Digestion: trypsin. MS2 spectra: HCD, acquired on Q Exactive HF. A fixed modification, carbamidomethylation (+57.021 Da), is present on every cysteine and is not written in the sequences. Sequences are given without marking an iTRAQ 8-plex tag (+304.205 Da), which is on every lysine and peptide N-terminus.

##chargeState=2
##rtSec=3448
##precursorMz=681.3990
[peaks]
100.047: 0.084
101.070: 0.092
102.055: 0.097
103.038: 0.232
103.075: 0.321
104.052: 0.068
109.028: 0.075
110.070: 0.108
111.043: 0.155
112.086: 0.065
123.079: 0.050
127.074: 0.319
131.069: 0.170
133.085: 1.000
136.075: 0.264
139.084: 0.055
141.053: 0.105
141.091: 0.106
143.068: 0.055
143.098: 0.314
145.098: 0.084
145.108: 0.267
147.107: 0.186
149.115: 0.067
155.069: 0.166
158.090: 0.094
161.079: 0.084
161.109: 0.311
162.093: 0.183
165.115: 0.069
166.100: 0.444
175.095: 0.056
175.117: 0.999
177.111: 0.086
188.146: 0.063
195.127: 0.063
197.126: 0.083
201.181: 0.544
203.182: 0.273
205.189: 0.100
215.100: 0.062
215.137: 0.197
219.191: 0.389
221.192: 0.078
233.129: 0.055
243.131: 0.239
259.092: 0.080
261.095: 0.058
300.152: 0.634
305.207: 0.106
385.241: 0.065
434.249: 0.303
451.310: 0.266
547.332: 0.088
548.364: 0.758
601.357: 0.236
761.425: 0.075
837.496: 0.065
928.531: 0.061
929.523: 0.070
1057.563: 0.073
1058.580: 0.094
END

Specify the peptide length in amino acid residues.
It contains 9 residues.

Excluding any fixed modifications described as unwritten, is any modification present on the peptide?
No reportable modification.

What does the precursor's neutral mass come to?
A neutral mass of 1360.783 Da follows from (m/z − 1.00728) × 2.

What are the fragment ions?
* 175.117 = y(1)
* 434.249 = b(1)
* 601.357 = y(5)
* 305.207 = tag ion
* 102.055 = imm(E)
* 158.090 = y(1)-NH3
* 547.332 = b(2)
* 761.425 = b(4)
* 112.086 = imm(R-NH3)
* 928.531 = y(8)

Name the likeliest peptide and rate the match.
EIVDVVLDR - fairly high, 95%